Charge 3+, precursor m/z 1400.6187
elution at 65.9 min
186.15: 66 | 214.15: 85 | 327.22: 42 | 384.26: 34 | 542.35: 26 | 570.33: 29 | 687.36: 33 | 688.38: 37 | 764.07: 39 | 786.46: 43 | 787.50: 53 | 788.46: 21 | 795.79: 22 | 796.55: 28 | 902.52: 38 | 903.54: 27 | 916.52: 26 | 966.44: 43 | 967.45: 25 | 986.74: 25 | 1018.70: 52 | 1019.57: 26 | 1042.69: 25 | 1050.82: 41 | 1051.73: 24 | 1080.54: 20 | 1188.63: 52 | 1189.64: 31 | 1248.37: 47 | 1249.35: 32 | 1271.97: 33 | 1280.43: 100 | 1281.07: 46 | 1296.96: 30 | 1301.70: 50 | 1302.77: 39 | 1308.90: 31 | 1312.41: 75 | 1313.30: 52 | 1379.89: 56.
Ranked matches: {"NVLGWQDANSTEFDPTTSHPVVVDM[+15.9949]PEHNPGQM[+31.9898]GGTMR": "25%", "NVLGWQDANSTEFDPTTSHPVVVDM[+15.9949]PEHNPGQMGGTM[+31.9898]R": "15%", "something unlisted": "60%"}
Localization is not certain.
Interpreted peaks (best match):
186.15: 66 <a2> | 214.15: 85 <b2> | 327.22: 42 <b3> | 384.26: 34 <b4> | 542.35: 26 <a5> | 570.33: 29 <b5> | 687.36: 33 <unassigned> | 688.38: 37 <unassigned> | 764.07: 39 <unassigned> | 786.46: 43 <unassigned> | 787.50: 53 <unassigned> | 788.46: 21 <unassigned> | 795.79: 22 <y14²⁺> | 796.55: 28 <unassigned> | 902.52: 38 <unassigned> | 903.54: 27 <unassigned> | 916.52: 26 <unassigned> | 966.44: 43 <y9> | 967.45: 25 <y9+i> | 986.74: 25 <unassigned> | 1018.70: 52 <unassigned> | 1019.57: 26 <unassigned> | 1042.69: 25 <unassigned> | 1050.82: 41 <y19²⁺ or b19²⁺> | 1051.73: 24 <unassigned> | 1080.54: 20 <y10> | 1188.63: 52 <unassigned> | 1189.64: 31 <unassigned> | 1248.37: 47 <b23²⁺> | 1249.35: 32 <unassigned> | 1271.97: 33 <unassigned> | 1280.43: 100 <unassigned> | 1281.07: 46 <unassigned> | 1296.96: 30 <unassigned> | 1301.70: 50 <unassigned> | 1302.77: 39 <unassigned> | 1308.90: 31 <unassigned> | 1312.41: 75 <y24²⁺> | 1313.30: 52 <unassigned> | 1379.89: 56 <unassigned>.

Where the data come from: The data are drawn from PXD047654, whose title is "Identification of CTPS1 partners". The sample was sourced from Homo sapiens. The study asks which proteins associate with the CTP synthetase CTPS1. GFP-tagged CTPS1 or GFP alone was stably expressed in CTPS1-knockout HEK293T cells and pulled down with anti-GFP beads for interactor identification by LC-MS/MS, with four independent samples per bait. Recorded for this sample: strain: HEK293T; material: cells; extract: GFP-Trap immunoprecipitate, on-bead tryptic digest. Protein digestion was performed with trypsin. The spectra come from Orbitrap Fusion, and fragmentation was by HCD. Expect fragment mass errors of up to 0.5 m/z.